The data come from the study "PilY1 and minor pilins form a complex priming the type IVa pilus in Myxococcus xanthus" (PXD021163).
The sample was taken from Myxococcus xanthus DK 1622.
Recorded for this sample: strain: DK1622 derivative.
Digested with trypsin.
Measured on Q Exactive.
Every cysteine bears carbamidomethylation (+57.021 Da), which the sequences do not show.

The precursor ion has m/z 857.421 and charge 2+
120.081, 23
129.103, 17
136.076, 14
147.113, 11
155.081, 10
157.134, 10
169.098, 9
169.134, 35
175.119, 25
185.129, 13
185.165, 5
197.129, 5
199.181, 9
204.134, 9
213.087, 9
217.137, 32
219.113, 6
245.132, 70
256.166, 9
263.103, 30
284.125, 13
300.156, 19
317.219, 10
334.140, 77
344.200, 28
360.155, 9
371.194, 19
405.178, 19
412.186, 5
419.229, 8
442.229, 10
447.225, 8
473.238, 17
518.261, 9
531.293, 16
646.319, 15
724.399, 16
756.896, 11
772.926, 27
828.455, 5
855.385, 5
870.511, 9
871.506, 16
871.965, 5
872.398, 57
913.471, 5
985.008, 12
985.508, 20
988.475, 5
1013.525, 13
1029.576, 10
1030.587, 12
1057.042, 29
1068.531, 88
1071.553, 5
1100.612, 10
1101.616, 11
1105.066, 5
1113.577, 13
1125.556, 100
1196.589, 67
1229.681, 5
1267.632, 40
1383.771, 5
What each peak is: 175.119 [y1]; 531.293 [y4]; 1125.556 [y10]; 1196.589 [y11]; 1267.632 [y12]; 263.103 [b2]; 334.140 [b3]; 447.225 [b4]; 518.261 [b5]; 646.319 [b7]; 1068.531 [b11]; 855.385 [y7-NH3]; 419.229 [a4]; 155.081 [GP internal]; 157.134 [AL-CO internal]; 169.134 [PV-CO internal]; 185.129 [AL internal]; 197.129 [PV internal]; 256.166 [ALA internal]; 300.156 [DAL internal]; 371.194 [DALA internal]; 120.081 [Imm-F]
Possible peptides:
1. FDALAAGPVPEDENLR - 0.90
PTMs: none
Formula: C75H116N20O26
Backbone bonds with an ion: 9 of 15
From protein: 3-deoxy-D-manno-octulosonic acid transferase (kdtA, Q1D397)
Observed mass: 1712.827 Da
Order not shown by the fragments: F1-D2, P8-E11, E13-L15